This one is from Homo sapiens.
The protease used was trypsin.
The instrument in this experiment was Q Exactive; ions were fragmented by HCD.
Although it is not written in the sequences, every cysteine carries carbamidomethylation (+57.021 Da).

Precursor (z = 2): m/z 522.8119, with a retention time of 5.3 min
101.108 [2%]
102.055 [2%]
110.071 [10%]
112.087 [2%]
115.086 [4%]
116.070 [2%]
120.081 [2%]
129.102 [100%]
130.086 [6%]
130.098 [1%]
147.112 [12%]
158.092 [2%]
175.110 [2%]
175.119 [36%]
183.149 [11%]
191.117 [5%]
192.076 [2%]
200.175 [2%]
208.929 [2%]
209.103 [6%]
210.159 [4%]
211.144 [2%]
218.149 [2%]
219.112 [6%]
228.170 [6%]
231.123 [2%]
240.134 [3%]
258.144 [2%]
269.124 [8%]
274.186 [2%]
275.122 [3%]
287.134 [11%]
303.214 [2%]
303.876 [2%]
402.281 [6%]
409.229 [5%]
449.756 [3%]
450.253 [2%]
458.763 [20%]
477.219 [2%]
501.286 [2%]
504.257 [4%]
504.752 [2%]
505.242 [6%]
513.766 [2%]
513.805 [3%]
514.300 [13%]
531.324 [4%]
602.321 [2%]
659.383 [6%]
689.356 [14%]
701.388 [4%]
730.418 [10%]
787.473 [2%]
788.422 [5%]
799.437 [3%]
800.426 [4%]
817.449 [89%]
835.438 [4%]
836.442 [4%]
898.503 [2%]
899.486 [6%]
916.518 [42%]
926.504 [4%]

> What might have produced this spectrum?
KVSAQEVRK
Chance of being right: 99%

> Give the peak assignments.
101.108 a1+; 102.055 Imm-E; 112.087 Imm-R-NH3; 129.102 y1-H2O+; 130.086 y1-NH3+; 147.112 y1+; 200.175 a2+; 210.159 b2-H2O+; 211.144 b2-NH3+; 228.170 b2+; 240.134 VSA-H2O internal; 258.144 VSA internal; 269.124 SAQ-H2O internal; 287.134 SAQ internal; 303.214 y2+; 402.281 y3+; 409.229 y7++; 449.756 b8++; 450.253 y8-NH3++; 458.763 y8++; 513.805 parent-H2O++; 514.300 b5+; 531.324 y4+; 659.383 y5+; 730.418 y6+; 799.437 y7-H2O+; 800.426 y7-NH3+; 817.449 y7+; 898.503 b8+; 899.486 y8-NH3+; 916.518 y8+

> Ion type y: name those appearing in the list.
y1, y2, y3, y4, y5, y6, y7 and y8.